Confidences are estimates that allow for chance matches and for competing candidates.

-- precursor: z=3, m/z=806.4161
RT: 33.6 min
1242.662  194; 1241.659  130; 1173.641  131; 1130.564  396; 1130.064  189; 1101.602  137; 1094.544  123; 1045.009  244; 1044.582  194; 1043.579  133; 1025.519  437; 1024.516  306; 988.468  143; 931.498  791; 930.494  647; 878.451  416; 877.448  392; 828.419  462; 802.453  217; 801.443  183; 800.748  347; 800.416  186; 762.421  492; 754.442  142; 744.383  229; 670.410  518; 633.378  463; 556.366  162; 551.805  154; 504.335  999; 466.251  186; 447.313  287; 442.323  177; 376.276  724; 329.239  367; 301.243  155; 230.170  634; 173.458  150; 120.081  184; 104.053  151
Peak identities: none made
Match: no confident match
Precursor neutral mass: 2416.226 Da

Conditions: In terms of species, the sample is from Homo sapiens. Sperm proteins digested with trypsin; label-free LC-MS/MS proteomics and analysis of lysine modifications (trimethyl, butyryl, propionyl, malonyl). Recorded for this sample: material: sperm from semen; clinical group: normal. Enzyme: trypsin. Fragment spectra were generated by HCD and measured on Orbitrap Fusion.